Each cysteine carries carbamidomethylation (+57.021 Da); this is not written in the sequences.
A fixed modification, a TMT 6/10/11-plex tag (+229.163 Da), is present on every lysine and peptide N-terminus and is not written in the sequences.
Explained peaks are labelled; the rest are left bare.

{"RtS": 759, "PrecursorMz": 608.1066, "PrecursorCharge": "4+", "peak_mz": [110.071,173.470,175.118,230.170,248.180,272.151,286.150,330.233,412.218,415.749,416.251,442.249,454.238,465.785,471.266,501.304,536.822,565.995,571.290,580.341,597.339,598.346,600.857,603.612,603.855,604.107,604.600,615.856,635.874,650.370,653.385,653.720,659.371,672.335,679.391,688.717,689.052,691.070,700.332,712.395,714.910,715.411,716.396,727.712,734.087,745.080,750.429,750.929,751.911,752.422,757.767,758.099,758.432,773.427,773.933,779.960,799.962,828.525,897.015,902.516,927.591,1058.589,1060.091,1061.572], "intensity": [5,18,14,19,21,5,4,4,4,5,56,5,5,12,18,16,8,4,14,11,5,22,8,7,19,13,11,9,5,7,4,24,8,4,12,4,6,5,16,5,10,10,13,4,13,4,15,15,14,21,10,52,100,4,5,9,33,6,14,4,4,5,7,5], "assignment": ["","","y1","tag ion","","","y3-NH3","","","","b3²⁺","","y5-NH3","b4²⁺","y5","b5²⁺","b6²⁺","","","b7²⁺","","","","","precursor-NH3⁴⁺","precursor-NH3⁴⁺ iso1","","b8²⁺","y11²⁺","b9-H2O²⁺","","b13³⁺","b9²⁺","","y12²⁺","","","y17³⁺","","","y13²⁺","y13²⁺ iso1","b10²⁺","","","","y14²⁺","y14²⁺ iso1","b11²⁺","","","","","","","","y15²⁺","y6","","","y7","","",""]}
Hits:
1. EKDVAASASNAVKPAAGR [near certain, 99%]
Mods: only the fixed ones
Molecular formula: C96[13C]12H184N27[15N]3O32
Precursor error: -1.4 ppm
Intensity explained: 47%
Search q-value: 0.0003
Protein: Putative myosin MYO2 protein (CTHT_0028070, G0S7G6)
Organism: Chaetomium thermophilum

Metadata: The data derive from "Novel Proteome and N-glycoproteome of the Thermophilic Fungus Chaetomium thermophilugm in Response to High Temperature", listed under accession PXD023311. Material from Thermochaetoides thermophila was analysed. The sample: strain: CGMCC 3.17990; material: mycelium; medium: CCM medium; time: 3 days growth; temperature: 30, 50 and 55 °C mixed in one TMT set; fraction: 12. The proteins underwent trypsin digestion. Which instrument and fragmentation? Q Exactive Plus and HCD.